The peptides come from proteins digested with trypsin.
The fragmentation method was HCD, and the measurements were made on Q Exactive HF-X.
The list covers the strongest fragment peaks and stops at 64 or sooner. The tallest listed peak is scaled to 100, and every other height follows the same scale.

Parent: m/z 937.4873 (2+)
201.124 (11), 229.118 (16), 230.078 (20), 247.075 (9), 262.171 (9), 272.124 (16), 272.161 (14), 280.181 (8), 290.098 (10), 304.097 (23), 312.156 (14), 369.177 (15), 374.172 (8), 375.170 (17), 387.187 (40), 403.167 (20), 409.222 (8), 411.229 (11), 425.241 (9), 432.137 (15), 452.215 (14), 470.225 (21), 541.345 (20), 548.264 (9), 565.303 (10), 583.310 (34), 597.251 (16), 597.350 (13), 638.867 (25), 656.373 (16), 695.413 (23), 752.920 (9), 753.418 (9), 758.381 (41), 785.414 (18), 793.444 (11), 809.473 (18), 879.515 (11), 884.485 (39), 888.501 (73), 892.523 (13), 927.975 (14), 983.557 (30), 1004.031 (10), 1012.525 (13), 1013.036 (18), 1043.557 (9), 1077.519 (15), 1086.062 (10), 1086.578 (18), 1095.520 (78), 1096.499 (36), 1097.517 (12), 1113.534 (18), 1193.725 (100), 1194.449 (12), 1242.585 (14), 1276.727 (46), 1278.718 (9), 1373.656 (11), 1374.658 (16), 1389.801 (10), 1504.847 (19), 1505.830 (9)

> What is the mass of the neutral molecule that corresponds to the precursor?
It is 1872.960 Da, since (m/z − 1.00728) × 2 gives that value.

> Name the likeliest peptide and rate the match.
SAIDLT[Phospho]PIVVEDK[Label:2H(4)]EEK[Label:2H(4)]
Assignment confidence: secure

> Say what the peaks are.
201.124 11 internal ID-CO
229.118 16 internal ID
230.078 20 none
247.075 9 none
262.171 9 y2-H2O
272.124 16 none
272.161 14 b3
280.181 8 y2
290.098 10 none
304.097 23 none
312.156 14 none
369.177 15 b4-H2O
374.172 8 none
375.170 17 none
387.187 40 b4
403.167 20 none
409.222 8 y3
411.229 11 none
425.241 9 none
432.137 15 none
452.215 14 none
470.225 21 none
541.345 20 y4
548.264 9 none
565.303 10 none
583.310 34 b6-H3PO4
597.251 16 none
597.350 13 y10^2+
638.867 25 y11-H3PO4^2+
656.373 16 y5
695.413 23 y12-H3PO4^2+
752.920 9 y13-H3PO4^2+
753.418 9 y13-H3PO4^2+ M+1
758.381 41 none
785.414 18 y6
793.444 11 b8-H3PO4
809.473 18 y14-H3PO4^2+
879.515 11 none
884.485 39 y7
888.501 73 precursor-H3PO4^2+
892.523 13 b9-H3PO4
927.975 14 none
983.557 30 y8
1004.031 10 none
1012.525 13 none
1013.036 18 none
1043.557 9 none
1077.519 15 none
1086.062 10 none
1086.578 18 none
1095.520 78 none
1096.499 36 none
1097.517 12 none
1113.534 18 none
1193.725 100 none
1194.449 12 none
1242.585 14 none
1276.727 46 y11-H3PO4
1278.718 9 none
1373.656 11 none
1374.658 16 none
1389.801 10 y12-H3PO4
1504.847 19 y13-H3PO4
1505.830 9 none

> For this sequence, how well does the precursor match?
Expected m/z 937.4859; deviation +1.5 ppm.